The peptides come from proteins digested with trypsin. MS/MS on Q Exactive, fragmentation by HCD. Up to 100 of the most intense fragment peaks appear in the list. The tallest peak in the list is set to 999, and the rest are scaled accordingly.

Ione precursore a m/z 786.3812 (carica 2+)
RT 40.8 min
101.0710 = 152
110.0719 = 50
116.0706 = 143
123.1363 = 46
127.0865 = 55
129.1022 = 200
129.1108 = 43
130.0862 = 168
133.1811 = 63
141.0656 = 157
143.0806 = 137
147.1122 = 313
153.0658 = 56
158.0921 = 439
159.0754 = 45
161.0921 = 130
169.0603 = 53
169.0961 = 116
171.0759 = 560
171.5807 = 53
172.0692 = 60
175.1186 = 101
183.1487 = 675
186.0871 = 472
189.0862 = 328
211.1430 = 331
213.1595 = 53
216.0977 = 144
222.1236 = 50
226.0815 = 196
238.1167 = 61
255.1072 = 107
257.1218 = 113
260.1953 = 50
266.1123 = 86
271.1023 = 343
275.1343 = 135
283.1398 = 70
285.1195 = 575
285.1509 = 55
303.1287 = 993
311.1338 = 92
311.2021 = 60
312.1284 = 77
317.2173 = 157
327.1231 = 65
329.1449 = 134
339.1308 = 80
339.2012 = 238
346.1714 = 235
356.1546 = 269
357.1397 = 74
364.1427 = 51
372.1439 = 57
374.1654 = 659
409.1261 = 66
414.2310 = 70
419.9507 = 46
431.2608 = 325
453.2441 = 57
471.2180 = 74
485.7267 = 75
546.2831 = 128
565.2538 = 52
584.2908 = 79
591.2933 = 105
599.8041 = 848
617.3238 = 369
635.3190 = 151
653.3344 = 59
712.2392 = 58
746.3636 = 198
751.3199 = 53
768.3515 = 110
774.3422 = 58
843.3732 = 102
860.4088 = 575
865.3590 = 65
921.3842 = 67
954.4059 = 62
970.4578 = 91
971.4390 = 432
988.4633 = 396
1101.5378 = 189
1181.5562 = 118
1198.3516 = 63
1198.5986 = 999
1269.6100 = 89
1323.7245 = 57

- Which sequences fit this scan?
  STNAPIQNEADNGLK
Probability: 99%

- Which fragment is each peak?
  - 101.0710: Q immonium
- 129.1022: y1-H2O
- 130.0862: y1-NH3
- 147.1122: y1
- 158.0921: int(NA-CO)
- 161.0921: a2
- 169.0961: int(AP)
- 171.0759: b2-H2O
- 172.0692: int(NG)
- 183.1487: int(PI-CO)
- 186.0871: int(NA)
- 189.0862: b2
- 211.1430: int(PI)
- 216.0977: int(TN)
- 260.1953: y2
- 275.1343: a3
- 283.1398: int(NAP)
- 285.1195: b3-H2O
- 303.1287: b3
- 317.2173: y3
- 339.2012: int(PIQ)
- 346.1714: a4
- 356.1546: b4-H2O
- 357.1397: b4-NH3
- 374.1654: b4
- 414.2310: y4-NH3
- 431.2608: y4
- 453.2441: int(PIQN)
- 471.2180: b5
- 485.7267: y9-H2O^2
- 546.2831: y5
- 591.2933: y11-NH3^2
- 599.8041: y11^2
- 617.3238: y6
- 635.3190: y12^2
- 746.3636: y7
- 843.3732: y8-NH3
- 860.4088: y8
- 970.4578: y9-H2O
- 971.4390: y9-NH3
- 988.4633: y9
- 1101.5378: y10
- 1198.5986: y11